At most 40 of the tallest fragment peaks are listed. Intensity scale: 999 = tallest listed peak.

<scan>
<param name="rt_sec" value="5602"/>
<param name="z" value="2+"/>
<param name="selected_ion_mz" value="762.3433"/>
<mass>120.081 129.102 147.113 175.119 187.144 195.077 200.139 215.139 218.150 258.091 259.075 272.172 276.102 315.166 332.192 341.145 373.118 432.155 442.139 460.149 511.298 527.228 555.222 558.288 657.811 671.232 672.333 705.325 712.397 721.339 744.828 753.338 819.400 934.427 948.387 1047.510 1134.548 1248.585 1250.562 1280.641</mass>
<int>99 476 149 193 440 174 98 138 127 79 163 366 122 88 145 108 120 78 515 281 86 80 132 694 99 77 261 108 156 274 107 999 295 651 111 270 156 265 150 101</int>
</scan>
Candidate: QM(ox)NSIDFNPENAK (confidence 0.99)
Formula: C63H98N18O24S; Theoretical neutral mass: 1522.6722 Da; Matched intensity: 64%; Backbone bonds with an ion: 10 of 12; Residues the ladder does not order: Q1-M2, P9-E10
Identified fragments: 753.338 (precursor-H2O++) | 558.288 (y5) | 934.427 (y8) | 129.102 (y1-H2O) | 819.400 (y7) | 460.149 (b4-NH3) | 1047.510 (y9) | 1248.585 (y11) | 672.333 (y6) | 259.075 (b2-NH3) | 1134.548 (y10) | 147.113 (y1) | 332.192 (y3) | 218.150 (y2) | 276.102 (b2) | 373.118 (b3-NH3) | 948.387 (b8-H2O) | 341.145 (int NPE) | 120.081 (imm. F) | 200.139 (y2-H2O) | 315.166 (y3-NH3) | 258.091 (b2-H2O)

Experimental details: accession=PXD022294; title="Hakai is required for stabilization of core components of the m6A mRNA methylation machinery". The sample originates from Drosophila melanogaster. The sample: strain: S2R+; material: cells; genotype: control knockdown (lacZ dsRNA). Digestion protease: trypsin. Instrument = Q Exactive Plus; fragmentation = HCD.